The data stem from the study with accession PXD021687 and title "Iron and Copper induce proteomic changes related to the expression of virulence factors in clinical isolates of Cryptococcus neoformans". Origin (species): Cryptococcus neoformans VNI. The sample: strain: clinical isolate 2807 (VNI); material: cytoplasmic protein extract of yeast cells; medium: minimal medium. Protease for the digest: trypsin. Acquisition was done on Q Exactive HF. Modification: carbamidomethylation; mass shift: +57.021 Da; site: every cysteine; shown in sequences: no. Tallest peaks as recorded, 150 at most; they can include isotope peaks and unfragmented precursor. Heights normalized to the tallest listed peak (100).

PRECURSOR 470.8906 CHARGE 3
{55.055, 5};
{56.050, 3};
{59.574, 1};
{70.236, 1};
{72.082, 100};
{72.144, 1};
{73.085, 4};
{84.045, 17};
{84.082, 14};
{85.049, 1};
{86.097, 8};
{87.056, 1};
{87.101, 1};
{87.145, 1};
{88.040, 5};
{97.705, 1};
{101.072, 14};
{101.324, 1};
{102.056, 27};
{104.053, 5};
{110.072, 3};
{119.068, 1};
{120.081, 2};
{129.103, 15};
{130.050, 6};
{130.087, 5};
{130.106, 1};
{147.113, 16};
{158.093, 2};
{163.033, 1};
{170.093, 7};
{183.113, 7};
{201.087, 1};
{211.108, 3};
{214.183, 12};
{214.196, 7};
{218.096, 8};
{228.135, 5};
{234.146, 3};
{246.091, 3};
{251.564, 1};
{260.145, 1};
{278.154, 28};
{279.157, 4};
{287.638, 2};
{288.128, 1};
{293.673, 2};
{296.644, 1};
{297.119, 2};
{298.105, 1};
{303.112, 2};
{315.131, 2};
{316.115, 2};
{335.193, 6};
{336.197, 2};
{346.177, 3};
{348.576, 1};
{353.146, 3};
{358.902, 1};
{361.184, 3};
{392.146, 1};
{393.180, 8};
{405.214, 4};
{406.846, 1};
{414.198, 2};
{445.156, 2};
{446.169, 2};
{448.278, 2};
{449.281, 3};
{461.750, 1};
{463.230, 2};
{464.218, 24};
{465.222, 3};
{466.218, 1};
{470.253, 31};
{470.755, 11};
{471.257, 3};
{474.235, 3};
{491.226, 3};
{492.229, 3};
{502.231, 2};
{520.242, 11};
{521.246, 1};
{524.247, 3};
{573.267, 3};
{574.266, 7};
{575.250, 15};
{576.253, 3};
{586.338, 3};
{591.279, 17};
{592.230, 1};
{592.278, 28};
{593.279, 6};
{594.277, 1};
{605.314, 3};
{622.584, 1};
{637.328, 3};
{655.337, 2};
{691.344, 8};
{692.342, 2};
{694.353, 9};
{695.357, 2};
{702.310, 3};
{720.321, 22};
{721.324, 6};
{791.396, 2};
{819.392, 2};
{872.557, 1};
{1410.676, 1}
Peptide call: KFEDAEVQADMK (near certain)
PTMs: none | Formula: C60H95N15O22S | Precursor error: +0.2 ppm | Bonds covered: 9 of 11 | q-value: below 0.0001 | Measured neutral mass: 1409.650 Da | Order not shown by the fragments: K1-E3
Ions assigned: 147.113 -> y1, 278.154 -> y2, 393.180 -> y3, 464.218 -> y4, 592.278 -> y5, 296.644 -> y5²⁺, 691.344 -> y6, 346.177 -> y6²⁺, 405.214 -> b3, 520.242 -> b4, 591.279 -> b5, 720.321 -> b6, 819.392 -> b7, 129.103 -> y1-H2O, 130.087 -> y1-NH3, 260.145 -> y2-H2O, 574.266 -> y5-H2O, 575.250 -> y5-NH3, 287.638 -> y5-H2O²⁺, 288.128 -> y5-NH3²⁺, 502.231 -> b4-H2O, 573.267 -> b5-H2O, 702.310 -> b6-H2O, 791.396 -> a7, 201.087 -> internal-AE, 228.135 -> internal-VQ, 298.105 -> internal-EDA-H2O, 315.131 -> internal-QAD, 316.115 -> internal-EDA, 392.146 -> internal-FED, 414.198 -> internal-VQAD, 445.156 -> internal-EDAE, 446.169 -> internal-QADM, 72.082 -> imm(V), 84.045 -> imm(E-H2O), 84.082 -> imm(K-NH3), 88.040 -> imm(D), 101.072 -> imm(Q), 102.056 -> imm(E), 104.053 -> imm(M), 120.081 -> imm(F), 73.085 -> imm(V)+i, 85.049 -> imm(E-H2O)+i, 130.106 -> y1-H2O+i, 279.157 -> y2+i, 465.222 -> y4+i, 521.246 -> b4+i, 576.253 -> y5-NH3+i, 593.279 -> y5+i, 594.277 -> y5+2i, 692.342 -> y6+i, 721.324 -> b6+i